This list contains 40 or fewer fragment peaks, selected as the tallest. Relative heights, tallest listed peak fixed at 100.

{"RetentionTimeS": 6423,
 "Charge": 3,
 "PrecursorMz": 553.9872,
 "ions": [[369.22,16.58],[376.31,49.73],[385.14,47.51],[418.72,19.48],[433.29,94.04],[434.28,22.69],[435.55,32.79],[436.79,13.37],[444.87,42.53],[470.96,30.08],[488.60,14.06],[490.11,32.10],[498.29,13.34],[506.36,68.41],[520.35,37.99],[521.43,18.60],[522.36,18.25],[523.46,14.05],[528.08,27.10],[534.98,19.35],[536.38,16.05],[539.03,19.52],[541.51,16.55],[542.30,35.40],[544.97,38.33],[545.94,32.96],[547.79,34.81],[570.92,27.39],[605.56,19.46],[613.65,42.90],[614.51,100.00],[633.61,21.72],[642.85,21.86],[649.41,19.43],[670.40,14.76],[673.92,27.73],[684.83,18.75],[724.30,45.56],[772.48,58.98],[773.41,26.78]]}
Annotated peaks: 614.51 is b10(2+) | 433.29 is y2 | 506.36 is b8(2+) | 772.48 is b5 | 376.31 is y1 | 444.87 is y7(2+) | 520.35 is y3 | 435.55 is b6(2+) | 470.96 is b7(2+) | 570.92 is b9(2+) | 773.41 is b5+i | 434.28 is y2+i | 642.85 is b11(2+) | 605.56 is b10-H2O(2+) | 649.41 is y4
Likeliest peptide: [TMT6plex]-LFPGQPAAESGK[TMT6plex] (very high, 99%)
Chemical formula: C70[13C]8H124N16[15N]2O21 | Mass error: +0.0 ppm | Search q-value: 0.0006 | Source protein: Tyrosine-protein phosphatase non-receptor type 13 (PTPN13, Q12923) | Residues: 1536-1547 | Taxon: Homo sapiens | Measured neutral mass: 1658.940 Da | Residues the ladder does not order: L1-Q5

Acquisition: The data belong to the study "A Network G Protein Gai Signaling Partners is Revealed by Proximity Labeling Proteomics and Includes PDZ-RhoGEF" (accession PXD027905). The sample originates from Homo sapiens. Protease: trypsin. Mass spectrometer Orbitrap Fusion, fragmentation CID. Fragment tolerance: 0.5 m/z.